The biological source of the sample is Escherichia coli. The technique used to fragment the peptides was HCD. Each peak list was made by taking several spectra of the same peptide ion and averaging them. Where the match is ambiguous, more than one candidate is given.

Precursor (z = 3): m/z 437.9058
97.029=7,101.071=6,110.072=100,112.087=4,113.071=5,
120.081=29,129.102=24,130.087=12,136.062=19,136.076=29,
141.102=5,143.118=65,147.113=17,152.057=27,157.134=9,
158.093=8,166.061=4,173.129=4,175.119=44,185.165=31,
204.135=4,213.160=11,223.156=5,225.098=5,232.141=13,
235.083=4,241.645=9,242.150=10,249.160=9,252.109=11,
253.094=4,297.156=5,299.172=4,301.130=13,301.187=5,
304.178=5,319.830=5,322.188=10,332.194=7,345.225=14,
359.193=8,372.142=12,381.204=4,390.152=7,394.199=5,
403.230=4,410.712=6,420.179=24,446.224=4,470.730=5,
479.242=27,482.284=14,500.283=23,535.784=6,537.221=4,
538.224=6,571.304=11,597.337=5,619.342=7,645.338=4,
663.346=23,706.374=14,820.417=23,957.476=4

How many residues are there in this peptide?
Residues: 12.

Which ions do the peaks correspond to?
175.119: y1 +R, 232.141: y2 +G, 345.225: y3 +I, 482.284: y4 +H, 241.645: y4²⁺, 619.342: y5 +H, 706.374: y6 +S, 820.417: y7 +N, 410.712: y7²⁺, 957.476: y8 +H, 479.242: y8²⁺, 535.784: y9²⁺ +L, 571.304: y10²⁺ +A, 381.204: y10³⁺, 242.150: b3 +AVA, 158.093: y1-NH3, 470.730: y8-NH3²⁺, 143.118: a2, 225.098: int. SH, 252.109: int. HN, 322.188: int. ALH, 110.072: imm H, 112.087: imm R-NH3

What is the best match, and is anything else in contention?
AVALHNSHHIGR, 99%